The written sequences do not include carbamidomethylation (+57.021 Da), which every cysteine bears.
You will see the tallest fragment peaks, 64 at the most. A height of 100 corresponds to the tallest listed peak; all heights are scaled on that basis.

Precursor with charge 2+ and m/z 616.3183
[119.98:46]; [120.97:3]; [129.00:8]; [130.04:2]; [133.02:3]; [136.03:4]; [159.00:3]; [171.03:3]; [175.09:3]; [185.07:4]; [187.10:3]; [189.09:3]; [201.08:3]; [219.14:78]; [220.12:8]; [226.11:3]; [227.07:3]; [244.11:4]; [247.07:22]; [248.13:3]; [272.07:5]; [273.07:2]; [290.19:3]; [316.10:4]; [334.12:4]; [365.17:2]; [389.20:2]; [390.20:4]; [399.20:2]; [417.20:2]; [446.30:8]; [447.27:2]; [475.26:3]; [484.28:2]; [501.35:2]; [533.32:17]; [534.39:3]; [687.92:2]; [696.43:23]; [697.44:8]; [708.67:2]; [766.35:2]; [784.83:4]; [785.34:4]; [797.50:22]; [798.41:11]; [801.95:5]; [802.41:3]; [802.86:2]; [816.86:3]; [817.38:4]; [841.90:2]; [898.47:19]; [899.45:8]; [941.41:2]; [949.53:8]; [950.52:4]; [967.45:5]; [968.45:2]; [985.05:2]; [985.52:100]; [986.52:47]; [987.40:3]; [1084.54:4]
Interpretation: FVSTTYSGVTR[+14.0157], probability 90%
Mods: methylation on R11; Molecular formula: C55H86N14O18; Mass error: -2.0 ppm; Explained intensity: 69%; Source protein: Keratin, type II cytoskeletal 1 (KRT1, P04264); Measured neutral mass: 1230.622 Da; Order taken from the database: none
Marked peaks: imm. Y at 136.03; y1 at 189.09; a2 at 219.14; b2 at 247.07; y2 at 290.19; b3-18 at 316.10; b3 at 334.12; y3 at 389.20; y7^2+ at 399.20; b4-18 at 417.20; y4 at 446.30; y4 iso1 at 447.27; y5 at 533.32; y5 iso1 at 534.39; y6 at 696.43; y6 iso1 at 697.44; y7 at 797.50; y7 iso1 at 798.41; y8 at 898.47; y8 iso1 at 899.45; y9-18 at 967.45; y9 at 985.52; y9 iso1 at 986.52; y10 at 1084.54

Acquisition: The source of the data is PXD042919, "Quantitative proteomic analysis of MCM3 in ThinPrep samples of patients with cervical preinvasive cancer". The sample was prepared from Homo sapiens. ThinPrep cell pellet lysed in RapiGest, sonicated, reduced, alkylated and trypsin-digested; nanoLC on PepMap C18 with 30 min gradient; DDA top-speed HCD on Orbitrap Fusion or Fusion Lumos; Mascot search. Sample details: material: cervical cytology cells (ThinPrep liquid-based sample); method: Orbitrap Fusion, DDA. Cleavage enzyme: trypsin. Expect fragment mass errors of up to 0.5 m/z.